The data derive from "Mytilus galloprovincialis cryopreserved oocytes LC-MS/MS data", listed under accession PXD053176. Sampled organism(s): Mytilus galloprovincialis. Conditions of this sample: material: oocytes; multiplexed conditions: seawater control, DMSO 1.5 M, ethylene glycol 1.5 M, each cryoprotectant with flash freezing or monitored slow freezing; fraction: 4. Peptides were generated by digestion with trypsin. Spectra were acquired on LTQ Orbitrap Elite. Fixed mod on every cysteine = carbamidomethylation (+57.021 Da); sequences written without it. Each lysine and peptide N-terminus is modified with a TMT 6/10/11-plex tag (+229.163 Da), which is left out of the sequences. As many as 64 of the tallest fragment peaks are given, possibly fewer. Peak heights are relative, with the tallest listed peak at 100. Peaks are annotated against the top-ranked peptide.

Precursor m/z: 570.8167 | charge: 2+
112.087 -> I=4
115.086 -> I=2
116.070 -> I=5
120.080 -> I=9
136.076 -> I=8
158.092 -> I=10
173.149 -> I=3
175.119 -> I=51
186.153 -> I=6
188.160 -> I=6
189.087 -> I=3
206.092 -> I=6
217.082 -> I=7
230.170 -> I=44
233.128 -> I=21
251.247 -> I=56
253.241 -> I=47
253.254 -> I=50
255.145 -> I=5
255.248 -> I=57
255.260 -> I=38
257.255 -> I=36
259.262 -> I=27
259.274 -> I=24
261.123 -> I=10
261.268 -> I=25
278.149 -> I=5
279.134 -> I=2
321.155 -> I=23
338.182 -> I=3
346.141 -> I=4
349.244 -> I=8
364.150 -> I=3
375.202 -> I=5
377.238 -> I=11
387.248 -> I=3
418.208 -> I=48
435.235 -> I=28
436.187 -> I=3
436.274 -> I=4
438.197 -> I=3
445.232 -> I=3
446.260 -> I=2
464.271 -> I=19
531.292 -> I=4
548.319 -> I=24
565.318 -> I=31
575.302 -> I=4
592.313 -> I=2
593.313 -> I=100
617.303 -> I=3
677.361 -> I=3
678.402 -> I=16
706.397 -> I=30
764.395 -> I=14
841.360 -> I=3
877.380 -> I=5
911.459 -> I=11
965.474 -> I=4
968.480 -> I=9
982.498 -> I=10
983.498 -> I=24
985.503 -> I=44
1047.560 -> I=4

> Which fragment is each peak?
m/z 175.119: y1+ +R
m/z 338.182: y2+ +Y
m/z 435.235: y3+ +P
m/z 548.319: y4+ +I
m/z 677.361: y5+ +E
m/z 764.395: y6+ +S
m/z 377.238: b1+ +F
m/z 464.271: b2+ +S
m/z 593.313: b3+ +E
m/z 706.397: b4+ +I
m/z 158.092: y1-NH3+
m/z 321.155: y2-NH3+
m/z 418.208: y3-NH3+
m/z 531.292: y4-NH3+
m/z 446.260: b2-H2O+
m/z 575.302: b3-H2O+
m/z 349.244: a1+
m/z 436.274: a2+
m/z 565.318: a3+
m/z 678.402: a4+
m/z 189.087: SE-CO internal
m/z 217.082: SE internal
m/z 233.128: PY-CO internal
m/z 261.123: PY internal
m/z 112.087: imm. R-NH3
m/z 120.080: imm. F
m/z 136.076: imm. Y
m/z 230.170: whole tag

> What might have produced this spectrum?
1. FSEIPYR, 99%

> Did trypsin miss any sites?
The peptide contains none.

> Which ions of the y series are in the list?
y1, y2, y3, y4, y5 and y6.